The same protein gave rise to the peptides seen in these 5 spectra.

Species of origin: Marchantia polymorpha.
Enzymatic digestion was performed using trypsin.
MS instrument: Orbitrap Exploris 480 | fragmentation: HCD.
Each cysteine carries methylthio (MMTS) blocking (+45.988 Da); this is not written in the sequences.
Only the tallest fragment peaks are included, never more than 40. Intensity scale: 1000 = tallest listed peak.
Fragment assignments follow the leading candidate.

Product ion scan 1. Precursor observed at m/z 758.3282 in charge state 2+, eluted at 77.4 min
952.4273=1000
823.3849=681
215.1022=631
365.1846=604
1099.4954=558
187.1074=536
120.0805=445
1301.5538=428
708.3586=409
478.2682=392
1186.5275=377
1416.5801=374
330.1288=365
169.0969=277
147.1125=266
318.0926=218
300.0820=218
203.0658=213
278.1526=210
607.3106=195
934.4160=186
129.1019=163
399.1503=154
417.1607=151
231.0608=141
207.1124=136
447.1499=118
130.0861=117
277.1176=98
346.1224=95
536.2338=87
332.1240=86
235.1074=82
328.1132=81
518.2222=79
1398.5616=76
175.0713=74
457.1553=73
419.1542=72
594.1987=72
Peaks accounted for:
| m/z | ion |
|---|---|
| 147.1125 | y1 +K |
| 278.1526 | y2 +M |
| 365.1846 | y3 +S |
| 478.2682 | y4 +L |
| 607.3106 | y5 +E |
| 708.3586 | y6 +T |
| 823.3849 | y7 +D |
| 952.4273 | y8 +E |
| 1099.4954 | y9 +F |
| 1186.5275 | y10 +S |
| 1301.5538 | y11 +D |
| 1416.5801 | y12 +D |
| 215.1022 | b2 +VD |
| 330.1288 | b3 +D |
| 417.1607 | b4 +S |
| 129.1019 | y1-H2O |
| 130.0861 | y1-NH3 |
| 934.4160 | y8-H2O |
| 1398.5616 | y12-H2O |
| 399.1503 | b4-H2O |
| 187.1074 | a2 |
| 175.0713 | internal DS-CO |
| 203.0658 | internal DS |
| 207.1124 | internal SF-CO |
| 231.0608 | internal DD |
| 235.1074 | internal SF |
| 277.1176 | internal FE |
| 300.0820 | internal DDS-H2O |
| 318.0926 | internal DDS |
| 328.1132 | internal EDT-H2O |
| 346.1224 | internal EDT |
| 120.0805 | immonium F |
Putative peptide: VDDSFEDTELSMK (prob. 0.99)

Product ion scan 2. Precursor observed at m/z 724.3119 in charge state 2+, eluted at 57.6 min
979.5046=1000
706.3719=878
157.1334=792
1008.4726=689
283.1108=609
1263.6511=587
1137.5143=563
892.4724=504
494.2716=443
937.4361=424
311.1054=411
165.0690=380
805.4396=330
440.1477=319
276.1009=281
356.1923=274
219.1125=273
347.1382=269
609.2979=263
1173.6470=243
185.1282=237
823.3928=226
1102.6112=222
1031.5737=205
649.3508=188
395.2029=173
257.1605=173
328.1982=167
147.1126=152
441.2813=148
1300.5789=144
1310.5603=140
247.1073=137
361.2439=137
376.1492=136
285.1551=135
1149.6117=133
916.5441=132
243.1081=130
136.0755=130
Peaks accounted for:
| m/z | ion |
|---|---|
| 395.2029 | y3 +GYR |
| 494.2716 | y4 +V |
| 609.2979 | y5 +D |
| 823.3928 | y7 +VD |
| 937.4361 | y8 +N |
| 1008.4726 | y9 +A |
| 1137.5143 | y10 +E |
| 1300.5789 | y11 +Y |
| 311.1054 | b2 +M(ox)Y |
| 440.1477 | b3 +E |
| 247.1073 | b2-CH4SO |
| 376.1492 | b3-CH4SO |
| 283.1108 | a2 |
| 285.1551 | internal ANV |
| 136.0755 | immonium Y |
Putative peptide: M(ox)YEANVDDVGYR (prob. 0.99)
Apparently also in the isolation window: M(ox)QAADAQTALAITK (2+, m/z 724.87): y1 147.1126, b2 276.1009, b3 347.1382, y3 361.2439, y9 916.5441, y10 1031.5737, y11 1102.6112, y12 1173.6470

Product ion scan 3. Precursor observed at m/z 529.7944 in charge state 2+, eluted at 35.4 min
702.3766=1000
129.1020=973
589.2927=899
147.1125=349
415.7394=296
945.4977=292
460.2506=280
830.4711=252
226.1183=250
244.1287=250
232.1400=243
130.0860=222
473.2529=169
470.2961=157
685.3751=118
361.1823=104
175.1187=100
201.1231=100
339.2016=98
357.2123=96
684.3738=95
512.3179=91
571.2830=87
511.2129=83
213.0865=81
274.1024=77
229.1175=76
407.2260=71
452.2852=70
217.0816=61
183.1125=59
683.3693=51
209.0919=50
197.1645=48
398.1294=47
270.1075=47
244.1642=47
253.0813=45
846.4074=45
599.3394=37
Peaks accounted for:
| m/z | ion |
|---|---|
| 175.1187 | y1 +R |
| 232.1400 | y2 +G |
| 361.1823 | y3 +E |
| 460.2506 | y4 +V |
| 589.2927 | y5 +E |
| 702.3766 | y6 +L |
| 830.4711 | y7 +K |
| 415.7394 | y7^2 |
| 945.4977 | y8 +D |
| 473.2529 | y8^2 |
| 229.1175 | b2 +ID |
| 357.2123 | b3 +K |
| 470.2961 | b4 +L |
| 599.3394 | b5 +E |
| 571.2830 | y5-H2O |
| 407.2260 | y7-NH3^2 |
| 339.2016 | b3-H2O |
| 452.2852 | b4-H2O |
| 201.1231 | a2 |
| 244.1287 | internal DK |
Putative peptide: IDKLEVEGR (prob. 0.99)

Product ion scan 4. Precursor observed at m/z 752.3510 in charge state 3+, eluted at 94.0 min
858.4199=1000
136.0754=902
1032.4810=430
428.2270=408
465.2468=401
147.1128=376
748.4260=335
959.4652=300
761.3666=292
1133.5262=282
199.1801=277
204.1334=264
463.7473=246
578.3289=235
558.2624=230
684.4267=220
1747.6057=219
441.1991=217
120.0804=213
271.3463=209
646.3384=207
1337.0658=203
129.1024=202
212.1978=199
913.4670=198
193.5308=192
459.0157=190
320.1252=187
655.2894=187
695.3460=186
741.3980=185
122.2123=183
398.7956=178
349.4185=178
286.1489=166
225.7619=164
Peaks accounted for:
| m/z | ion |
|---|---|
| 147.1128 | y1 +K |
| 204.1334 | y2 +G |
| 646.3384 | y6 |
| 761.3666 | y7 +D |
| 858.4199 | y8 +P |
| 959.4652 | y9 +T |
| 465.2468 | b4 |
| 578.3289 | b5 +L |
| 741.3980 | b6 +Y |
| 1032.4810 | b9 +SGM(ox) |
| 1133.5262 | b10 +T |
| 129.1024 | y1-H2O |
| 558.2624 | b10-H2O^2 |
| 441.1991 | internal PDLD |
| 655.2894 | internal PDLDDV |
| 136.0754 | immonium Y |
Putative peptide: DVIHLYSGM(ox)TYTPDLDDVGK (prob. 0.99)

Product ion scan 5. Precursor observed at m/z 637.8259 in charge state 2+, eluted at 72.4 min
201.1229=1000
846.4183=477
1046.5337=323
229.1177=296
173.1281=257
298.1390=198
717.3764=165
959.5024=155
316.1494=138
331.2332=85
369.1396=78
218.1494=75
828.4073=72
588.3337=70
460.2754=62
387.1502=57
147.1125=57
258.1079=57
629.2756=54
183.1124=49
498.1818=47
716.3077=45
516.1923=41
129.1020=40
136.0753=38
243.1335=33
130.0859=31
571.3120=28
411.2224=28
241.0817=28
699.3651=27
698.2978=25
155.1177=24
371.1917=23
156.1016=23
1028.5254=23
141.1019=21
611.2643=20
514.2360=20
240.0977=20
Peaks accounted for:
| m/z | ion |
|---|---|
| 147.1125 | y1 +K |
| 218.1494 | y2 +A |
| 331.2332 | y3 +L |
| 460.2754 | y4 +E |
| 588.3337 | y5 +Q |
| 717.3764 | y6 +E |
| 846.4183 | y7 +E |
| 959.5024 | y8 +I |
| 1046.5337 | y9 +S |
| 229.1177 | b2 +DL |
| 316.1494 | b3 +S |
| 129.1020 | y1-H2O |
| 130.0859 | y1-NH3 |
| 571.3120 | y5-NH3 |
| 699.3651 | y6-H2O |
| 828.4073 | y7-H2O |
| 1028.5254 | y9-H2O |
| 298.1390 | b3-H2O |
| 411.2224 | b4-H2O |
| 201.1229 | a2 |
| 240.0977 | internal EQ-H2O |
| 243.1335 | internal IE |
| 258.1079 | internal EQ |
| 369.1396 | internal EEQ-H2O |
| 371.1917 | internal QEL |
| 387.1502 | internal EEQ |
| 516.1923 | internal EEQE |
Putative peptide: DLSIEEQELAK (prob. 0.99)

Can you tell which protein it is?
Ig-like domain-containing protein (MARPO_0023s0068, A0A2R6XCJ3).